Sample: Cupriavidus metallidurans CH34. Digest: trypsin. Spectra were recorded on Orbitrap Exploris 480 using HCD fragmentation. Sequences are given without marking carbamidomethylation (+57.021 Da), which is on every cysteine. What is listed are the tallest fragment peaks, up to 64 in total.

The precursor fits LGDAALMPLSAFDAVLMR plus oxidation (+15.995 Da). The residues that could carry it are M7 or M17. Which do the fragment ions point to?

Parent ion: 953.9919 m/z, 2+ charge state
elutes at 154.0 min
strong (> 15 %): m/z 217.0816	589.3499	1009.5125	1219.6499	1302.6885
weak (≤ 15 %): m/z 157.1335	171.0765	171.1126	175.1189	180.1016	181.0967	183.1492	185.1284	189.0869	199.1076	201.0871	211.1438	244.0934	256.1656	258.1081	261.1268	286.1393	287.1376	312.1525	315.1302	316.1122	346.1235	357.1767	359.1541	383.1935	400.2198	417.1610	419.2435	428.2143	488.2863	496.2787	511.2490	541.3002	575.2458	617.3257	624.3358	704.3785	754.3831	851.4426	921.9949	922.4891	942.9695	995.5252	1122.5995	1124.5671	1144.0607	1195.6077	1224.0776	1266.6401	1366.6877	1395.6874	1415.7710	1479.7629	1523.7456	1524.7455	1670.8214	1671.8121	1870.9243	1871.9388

M7 bears the modification, and the peptide is LGDAALM[Oxidation]PLSAFDAVLMR. Compatible with y(5) at 589.3499, y(9) at 1009.5125 and y(11) at 1219.6499: M7. Not compatible: M17.

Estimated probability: 0.99
Labelled peaks:
int AL-CO	157.1335
b(2)	171.1126
y(1)	175.1189
int PL-CO	183.1492
int AL	185.1284
int PL	211.1438
int GDA	244.0934
int AAL	256.1656
int DAA	258.1081
int LM[Oxidation]	261.1268
b(3)	286.1393
int GDAA	315.1302
b(4)	357.1767
a(5)	400.2198
y(3)	419.2435
b(5)	428.2143
b(6)	541.3002
y(5)	589.3499
b(7)-CH4SO	624.3358
y(6)	704.3785
y(7)	851.4426
precursor-CH4SO(2+)	921.9949
y(8)	922.4891
y(9)	1009.5125
y(10)	1122.5995
y(11)	1219.6499
y(12)-CH4SO	1302.6885
y(12)	1366.6877
y(13)-CH4SO	1415.7710
y(13)	1479.7629